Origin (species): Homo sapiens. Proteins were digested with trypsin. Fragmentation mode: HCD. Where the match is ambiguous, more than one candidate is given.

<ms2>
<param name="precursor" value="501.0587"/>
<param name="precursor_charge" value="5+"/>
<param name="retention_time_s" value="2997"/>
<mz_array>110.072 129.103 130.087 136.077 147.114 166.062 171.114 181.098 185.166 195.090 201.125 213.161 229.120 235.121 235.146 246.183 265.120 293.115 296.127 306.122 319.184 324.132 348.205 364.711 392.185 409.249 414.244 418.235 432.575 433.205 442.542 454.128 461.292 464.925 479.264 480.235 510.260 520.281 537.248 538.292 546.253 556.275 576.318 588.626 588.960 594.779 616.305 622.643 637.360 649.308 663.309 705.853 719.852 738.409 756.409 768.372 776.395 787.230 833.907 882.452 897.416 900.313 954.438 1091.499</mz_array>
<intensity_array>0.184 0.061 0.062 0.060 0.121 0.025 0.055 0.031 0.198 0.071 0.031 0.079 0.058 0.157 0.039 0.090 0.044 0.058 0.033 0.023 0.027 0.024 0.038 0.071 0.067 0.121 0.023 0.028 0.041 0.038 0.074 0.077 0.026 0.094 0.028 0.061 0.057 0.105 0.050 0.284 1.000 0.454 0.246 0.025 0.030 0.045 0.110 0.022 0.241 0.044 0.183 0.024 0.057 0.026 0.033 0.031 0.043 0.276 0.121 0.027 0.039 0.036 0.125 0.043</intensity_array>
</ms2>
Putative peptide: HGETFTFRDPHLLDPTVEYVK
How sure: confident, 99%
PTMs: none | Mass error: +7.4 ppm | Backbone bonds with an ion: 14 of 20 | From protein: Breast cancer anti-estrogen resistance protein 3 (BCAR3, O75815) | Location: 99-119 | Observed mass: 2500.257 Da | Order not fixed by the main ion series: H1-G2, T4-D9
Assigned peaks: imm H at 110.072, y1-H2O at 129.103, y1-NH3 at 130.087, imm Y at 136.077, y1 at 147.114, b2 at 195.090, internal TV at 201.125, internal LD at 229.120, internal PH at 235.121, y2 at 246.183, internal EY-CO at 265.120, internal EY at 293.115, b3-H2O at 306.122, y5^2+ at 319.184, b3 at 324.132, internal PHL at 348.205, internal VEY at 392.185, y3 at 409.249, y7^2+ at 418.235, b11^3+ at 442.542, internal PHLL at 461.292, internal HLLD at 479.264, b12^3+ at 480.235, y4-H2O at 520.281, b9-H2O^2+ at 537.248, y4 at 538.292, b9^2+ at 546.253, b14^3+ at 556.275, internal PHLLD at 576.318, b15^3+ at 588.626, b15^3+ M+1 at 588.960, b10^2+ at 594.779, y5 at 637.360, b11^2+ at 663.309, b12^2+ at 719.852, y6 at 738.409, b13^2+ at 776.395, b14^2+ at 833.907, b9 at 1091.499